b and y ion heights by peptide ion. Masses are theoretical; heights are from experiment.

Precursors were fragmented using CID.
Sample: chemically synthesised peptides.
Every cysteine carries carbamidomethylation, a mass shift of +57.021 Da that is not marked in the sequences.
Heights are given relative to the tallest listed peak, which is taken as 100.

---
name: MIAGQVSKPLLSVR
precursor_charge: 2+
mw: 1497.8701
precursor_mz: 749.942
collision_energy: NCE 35
peak_list:
  245.13: 4  # b2
  274.19: 1  # y2
  316.17: 3  # b3
  361.22: 7  # y3
  373.19: 2  # b4
  408.23: 2  # b8 2+
  450.29: 1  # y8 2+
  474.30: 5  # y4
  499.82: 2  # y9 2+
  501.25: 7  # b5
  513.29: 1  # b10 2+
  563.85: 3  # y10 2+
  587.39: 2  # y5
  592.36: 25  # y11 2+
  600.32: 13  # b6
  613.35: 1  # b12 2+
  627.88: 76  # y12 2+
  662.89: 1  # b13 2+
  684.42: 100  # y13 2+
  684.44: 100  # y6
  687.35: 5  # b7
  812.54: 21  # y7
  815.44: 5  # b8
  899.57: 87  # y8
  912.50: 2  # b9
  998.64: 43  # y9
  1025.58: 2  # b10
  1126.69: 5  # y10
  1138.67: 4  # b11
  1183.72: 9  # y11
  1225.70: 2  # b12
  1254.75: 12  # y12
  1324.77: 3  # b13
  1367.84: 1  # y13

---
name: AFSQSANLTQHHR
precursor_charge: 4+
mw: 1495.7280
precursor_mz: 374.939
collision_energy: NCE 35
peak_list:
  150.42: 1  # y3 3+
  156.59: 1  # y2 2+
  175.12: 8  # y1
  193.10: 1  # y4 3+
  219.11: 58  # b2
  225.12: 2  # y3 2+
  264.48: 1  # y6 3+
  306.14: 6  # b3
  312.18: 4  # y2
  426.88: 6  # y11 3+
  434.20: 14  # b4
  441.55: 1  # b12 3+
  449.24: 4  # y3
  453.24: 34  # y7 2+
  488.76: 100  # y8 2+
  521.24: 67  # b5
  532.27: 64  # y9 2+
  577.30: 2  # y4
  592.27: 9  # b6
  593.29: 4  # b11 2+
  639.82: 1  # y11 2+
  678.34: 4  # y5
  706.32: 8  # b7
  713.35: 1  # y12 2+
  791.43: 1  # y6
  819.40: 1  # b8
  920.45: 1  # b9

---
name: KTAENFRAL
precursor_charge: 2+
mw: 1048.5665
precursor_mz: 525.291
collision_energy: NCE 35
peak_list:
  203.14: 2  # y2
  230.15: 6  # b2
  301.19: 1  # b3
  359.24: 5  # y3
  410.72: 2  # y7 2+
  424.22: 12  # b7 2+
  430.23: 6  # b4
  459.74: 18  # b8 2+
  461.24: 5  # y8 2+
  506.31: 12  # y4
  544.27: 2  # b5
  620.35: 26  # y5
  691.34: 1  # b6
  749.39: 17  # y6
  820.43: 56  # y7
  847.44: 1  # b7
  918.48: 1  # b8
  921.48: 100  # y8

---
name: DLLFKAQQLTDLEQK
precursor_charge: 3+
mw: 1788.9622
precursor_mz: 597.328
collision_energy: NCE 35
peak_list:
  229.12: 11  # b2
  259.15: 1  # y4 2+
  275.17: 1  # y2
  309.19: 1  # b5 2+
  342.20: 8  # b3
  367.19: 1  # y6 2+
  404.21: 1  # y3
  423.73: 1  # y7 2+
  472.76: 3  # b8 2+
  487.76: 1  # y8 2+
  489.27: 2  # b4
  517.30: 2  # y4
  529.31: 9  # b9 2+
  579.83: 5  # b10 2+
  587.31: 1  # y10 2+
  617.37: 1  # b5
  632.33: 5  # y5
  637.34: 2  # b11 2+
  651.36: 8  # y11 2+
  688.40: 1  # b6
  724.89: 60  # y12 2+
  733.37: 17  # y6
  758.41: 2  # b13 2+
  781.43: 100  # y13 2+
  816.46: 2  # b7
  822.44: 2  # b14 2+
  837.97: 1  # y14 2+
  846.46: 4  # y7
  944.52: 2  # b8
  974.52: 1  # y8
  1057.60: 1  # b9
  1158.65: 1  # b10
  1173.61: 1  # y10
  1273.68: 1  # b11
  1386.76: 1  # b12